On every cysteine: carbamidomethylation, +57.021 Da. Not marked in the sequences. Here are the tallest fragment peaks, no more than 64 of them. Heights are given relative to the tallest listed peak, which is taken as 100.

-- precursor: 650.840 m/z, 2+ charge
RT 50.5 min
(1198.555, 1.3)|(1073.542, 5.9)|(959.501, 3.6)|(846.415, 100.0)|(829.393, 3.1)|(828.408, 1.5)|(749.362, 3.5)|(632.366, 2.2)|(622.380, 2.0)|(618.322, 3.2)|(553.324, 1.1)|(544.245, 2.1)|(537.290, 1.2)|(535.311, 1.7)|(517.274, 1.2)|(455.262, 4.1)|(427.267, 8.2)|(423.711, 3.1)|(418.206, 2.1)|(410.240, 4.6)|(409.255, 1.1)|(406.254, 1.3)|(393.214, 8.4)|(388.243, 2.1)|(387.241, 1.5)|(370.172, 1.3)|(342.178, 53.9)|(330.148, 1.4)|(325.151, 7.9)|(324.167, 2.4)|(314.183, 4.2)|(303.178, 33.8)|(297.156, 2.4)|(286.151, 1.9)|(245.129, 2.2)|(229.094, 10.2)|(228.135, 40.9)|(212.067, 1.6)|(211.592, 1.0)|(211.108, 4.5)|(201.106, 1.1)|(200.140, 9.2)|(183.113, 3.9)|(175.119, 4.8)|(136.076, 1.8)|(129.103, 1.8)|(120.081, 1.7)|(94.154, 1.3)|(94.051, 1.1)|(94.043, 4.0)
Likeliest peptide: INNIPMTVDQR
Estimated probability: 99%
Other candidates: nothing close
Mods: none
Formula: C54H93N17O18S
Share of listed intensity explained: 85%
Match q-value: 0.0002
Protein: Uncharacterized protein (PBR_1756, D8DYD5)
Neutral mass: 1299.665 Da
Order not fixed by the main ion series: I1-N2
What each peak is: 175.119 = y_1; 303.178 = y_2; 418.206 = y_3; 517.274 = y_4; 618.322 = y_5; 749.362 = y_6; 846.415 = y_7; 423.711 = y_7++; 959.501 = y_8; 1073.542 = y_9; 228.135 = b_2; 342.178 = b_3; 455.262 = b_4; 286.151 = y_2-NH3; 828.408 = y_7-H2O; 829.393 = y_7-NH3; 211.108 = b_2-NH3; 324.167 = b_3-H2O; 325.151 = b_3-NH3; 200.140 = a_2; 314.183 = a_3; 427.267 = a_4; 229.094 = internal-NN; 330.148 = internal-PMT; 544.245 = internal-PMTVD

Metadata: The sample was obtained from Segatella baroniae B14. Recorded for this sample: strain: B14; material: cells; medium: M2-B. Peptides were produced with trypsin as the protease. Which instrument and fragmentation? Q Exactive HF and HCD.